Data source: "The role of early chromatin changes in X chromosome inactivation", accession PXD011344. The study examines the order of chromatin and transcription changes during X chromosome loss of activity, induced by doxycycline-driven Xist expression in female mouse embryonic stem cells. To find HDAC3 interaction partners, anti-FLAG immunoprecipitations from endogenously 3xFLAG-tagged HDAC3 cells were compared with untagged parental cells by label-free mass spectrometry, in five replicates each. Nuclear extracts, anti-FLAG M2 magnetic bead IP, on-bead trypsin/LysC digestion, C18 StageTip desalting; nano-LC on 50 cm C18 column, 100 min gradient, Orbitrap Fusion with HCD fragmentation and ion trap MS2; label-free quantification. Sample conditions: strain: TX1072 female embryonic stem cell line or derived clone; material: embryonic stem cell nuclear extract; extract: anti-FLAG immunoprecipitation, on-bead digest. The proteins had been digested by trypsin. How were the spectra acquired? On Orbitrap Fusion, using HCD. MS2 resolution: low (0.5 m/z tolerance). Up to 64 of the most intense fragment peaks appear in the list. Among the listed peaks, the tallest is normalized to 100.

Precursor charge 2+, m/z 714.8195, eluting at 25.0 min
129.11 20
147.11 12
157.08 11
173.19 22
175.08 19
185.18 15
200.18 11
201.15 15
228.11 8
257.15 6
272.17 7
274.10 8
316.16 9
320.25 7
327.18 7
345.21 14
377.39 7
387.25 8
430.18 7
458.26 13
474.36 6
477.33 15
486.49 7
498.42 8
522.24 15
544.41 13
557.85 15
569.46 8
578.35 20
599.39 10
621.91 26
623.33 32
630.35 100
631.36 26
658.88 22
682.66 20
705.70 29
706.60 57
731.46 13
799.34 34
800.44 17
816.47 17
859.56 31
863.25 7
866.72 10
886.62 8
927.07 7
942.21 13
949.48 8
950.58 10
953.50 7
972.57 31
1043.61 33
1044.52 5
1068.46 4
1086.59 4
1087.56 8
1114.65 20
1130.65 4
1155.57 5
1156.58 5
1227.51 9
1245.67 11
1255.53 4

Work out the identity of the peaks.
157.08  y1-H2O
175.08  y1
257.15  b2-NH3
274.10  b2
316.16  y6^2
327.18  y3-H2O
345.21  y3
458.26  y4-H2O or b4-H2O
477.33  y9^2 or b9^2
569.46  y11-H2O^2
578.35  y11^2
599.39  b11^2
621.91  y12^2
630.35  y6
631.36  y6 M+1
705.70  precursor-H2O^2
799.34  b7
800.44  b7 M+1
816.47  y8
1068.46  y10
1155.57  y11
1156.58  y11 M+1

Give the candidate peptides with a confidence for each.
WSSDHADPGMLGR
ID confidence: 99%

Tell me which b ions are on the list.
b2, b7 and b11.

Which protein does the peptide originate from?
RIKEN cDNA 2900026A02 gene (2900026A02Rik, A0A1B0GR85), residues 671 to 683.

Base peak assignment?
m/z 630.35 represents y6, namely the last 6 residues (PGMLGR), charge 1+.